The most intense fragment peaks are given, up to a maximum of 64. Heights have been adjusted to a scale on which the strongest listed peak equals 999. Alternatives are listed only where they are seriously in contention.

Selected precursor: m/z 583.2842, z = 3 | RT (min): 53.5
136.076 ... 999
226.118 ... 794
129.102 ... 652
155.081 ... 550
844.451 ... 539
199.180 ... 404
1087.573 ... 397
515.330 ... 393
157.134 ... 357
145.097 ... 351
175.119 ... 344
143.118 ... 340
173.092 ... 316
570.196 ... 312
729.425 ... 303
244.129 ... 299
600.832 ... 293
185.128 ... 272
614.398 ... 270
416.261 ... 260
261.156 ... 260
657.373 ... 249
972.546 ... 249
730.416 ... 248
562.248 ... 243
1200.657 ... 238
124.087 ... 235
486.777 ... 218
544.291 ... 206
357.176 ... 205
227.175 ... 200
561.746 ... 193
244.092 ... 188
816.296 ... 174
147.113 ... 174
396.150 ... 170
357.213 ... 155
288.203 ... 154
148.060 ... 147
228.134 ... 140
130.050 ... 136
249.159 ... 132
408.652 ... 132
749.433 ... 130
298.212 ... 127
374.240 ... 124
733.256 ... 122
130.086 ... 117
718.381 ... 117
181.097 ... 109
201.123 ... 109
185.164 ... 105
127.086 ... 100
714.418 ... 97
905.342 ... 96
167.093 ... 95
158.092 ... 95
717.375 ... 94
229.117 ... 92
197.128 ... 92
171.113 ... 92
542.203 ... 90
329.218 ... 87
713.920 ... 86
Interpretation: [+57.0215]-HEDMYTAINELINK - 55%; H[+57.0215]EDMYTAINELINK - 15%
Measured neutral mass: 1746.831 Da
Peak labels, assuming the first:
m/z 136.076: imm. Y
m/z 129.102: y1-H2O
m/z 570.196: b4
m/z 244.129: y2-NH3
m/z 261.156: y2
m/z 730.416: y6
m/z 357.176: int INE
m/z 816.296: b6-H2O
m/z 147.113: y1
m/z 357.213: y3-NH3
m/z 408.652: b6-H2O++
m/z 374.240: y3
m/z 733.256: b5
m/z 130.086: y1-NH3
m/z 905.342: b7
m/z 167.093: a1
m/z 542.203: a4

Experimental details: The material is from Escherichia coli. Protein digestion was performed with trypsin. MS2 spectra: HCD, acquired on Q Exactive.